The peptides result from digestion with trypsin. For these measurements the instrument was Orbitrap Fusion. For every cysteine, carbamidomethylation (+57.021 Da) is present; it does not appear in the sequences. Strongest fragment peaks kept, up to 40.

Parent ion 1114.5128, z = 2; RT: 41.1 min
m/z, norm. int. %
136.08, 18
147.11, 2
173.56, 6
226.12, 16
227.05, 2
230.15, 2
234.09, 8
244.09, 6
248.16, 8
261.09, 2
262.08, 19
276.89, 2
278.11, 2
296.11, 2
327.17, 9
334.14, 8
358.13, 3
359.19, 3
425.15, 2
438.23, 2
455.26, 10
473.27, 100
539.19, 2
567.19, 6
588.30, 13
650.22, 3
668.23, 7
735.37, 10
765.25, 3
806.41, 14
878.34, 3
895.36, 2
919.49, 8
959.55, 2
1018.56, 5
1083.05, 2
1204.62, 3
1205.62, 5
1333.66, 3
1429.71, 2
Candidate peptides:
  TCYNENIEGEVLAFDPQTK (99%)
Mods: only the fixed ones
Molecular formula: C96H146N24O35S
Matched intensity: 92%
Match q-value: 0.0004
Precursor neutral mass: 2227.011 Da
Order not fixed by the main ion series: T1-C2, N6-I7, G9-E10, P16-Q17
Peak labels: y1 at 147.11; y2 at 248.16; y4 at 473.27; y5 at 588.30; y6 at 735.37; y7 at 806.41; y8 at 919.49; y9 at 1018.56; y11 at 1204.62; y12 at 1333.66; b2 at 262.08; b3 at 425.15; b4 at 539.19; b5 at 668.23; b7 at 895.36; y2-H2O at 230.15; y3-NH3 at 359.19; y4-H2O at 455.26; y13-NH3 at 1429.71; b5-H2O at 650.22; b6-NH3 at 765.25; a2 at 234.09; internal-PQ at 226.12; internal-NE at 244.09; internal-YN at 278.11; internal-PQT at 327.17; internal-AFD at 334.14; internal-NEN at 358.13; internal-CYNE at 567.19; imm(Y) at 136.08